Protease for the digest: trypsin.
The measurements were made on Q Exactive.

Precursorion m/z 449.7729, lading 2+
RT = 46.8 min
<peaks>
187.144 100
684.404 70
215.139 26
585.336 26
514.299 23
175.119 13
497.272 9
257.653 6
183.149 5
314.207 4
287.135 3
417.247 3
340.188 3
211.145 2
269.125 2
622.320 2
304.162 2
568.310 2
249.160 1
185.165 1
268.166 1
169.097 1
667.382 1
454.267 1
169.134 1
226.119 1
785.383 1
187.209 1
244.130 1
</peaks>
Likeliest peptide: TLVAPIER
Estimated confidence: possible, 50%
Other contenders: TIVAPIER (possible, 50%)
The sequence fits with Ile and with Leu.
Peak annotations (first sequence):
m/z 175.119: y1
m/z 304.162: y2
m/z 417.247: y3
m/z 514.299: y4
m/z 257.653: y4²⁺
m/z 585.336: y5
m/z 684.404: y6
m/z 215.139: b2
m/z 314.207: b3
m/z 287.135: y2-NH3
m/z 497.272: y4-NH3
m/z 568.310: y5-NH3
m/z 667.382: y6-NH3
m/z 187.144: a2
m/z 169.097: int AP
m/z 183.149: int PI-CO
m/z 211.145: int PI
m/z 268.166: int VAP
m/z 340.188: int PIE